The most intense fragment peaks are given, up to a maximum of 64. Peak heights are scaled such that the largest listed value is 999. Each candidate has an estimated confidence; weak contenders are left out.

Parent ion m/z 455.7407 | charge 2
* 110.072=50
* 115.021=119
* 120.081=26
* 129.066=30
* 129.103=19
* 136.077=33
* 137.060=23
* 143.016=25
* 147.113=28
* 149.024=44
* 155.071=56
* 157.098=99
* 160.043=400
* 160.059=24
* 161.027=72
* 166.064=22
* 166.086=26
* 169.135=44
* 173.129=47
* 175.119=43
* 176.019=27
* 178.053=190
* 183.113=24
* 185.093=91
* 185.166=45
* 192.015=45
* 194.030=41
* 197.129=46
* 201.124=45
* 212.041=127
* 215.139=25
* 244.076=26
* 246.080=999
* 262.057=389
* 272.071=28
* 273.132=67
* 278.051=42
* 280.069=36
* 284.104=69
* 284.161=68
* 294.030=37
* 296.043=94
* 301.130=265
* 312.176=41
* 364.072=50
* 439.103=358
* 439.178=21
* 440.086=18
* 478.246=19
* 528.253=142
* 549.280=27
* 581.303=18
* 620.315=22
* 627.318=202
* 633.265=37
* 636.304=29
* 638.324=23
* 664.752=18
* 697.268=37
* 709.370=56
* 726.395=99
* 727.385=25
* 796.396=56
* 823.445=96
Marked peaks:
175.119	y1+
312.176	y2+
528.253	y4+
627.318	y5+
726.395	y6+
823.445	y7+
185.093	b2+
284.161	b3+
709.370	y6-NH3+
157.098	a2+
110.072	Imm-H
Putative peptide: SPVVSEHR
Est. probability: 99%
Calculated mass: 909.4668 Da
Source protein: Ataxin-2 (ATXN2, Q99700)
Organism: Homo sapiens
Measured neutral mass: 909.467 Da
Termini: one end was not made by the enzyme

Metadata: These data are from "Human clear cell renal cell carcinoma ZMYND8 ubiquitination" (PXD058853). Sample from Homo sapiens. Experimental condition: strain: HEK293T; material: cell lysate immunoprecipitate; genotype: overexpression of tagged ZMYND8, ubiquitin and SPOP. The sample was digested using trypsin. Spectra from LTQ Orbitrap Elite. These are deconvoluted peaks, so an ion of higher charge, the precursor included, can appear at its 1+ m/z.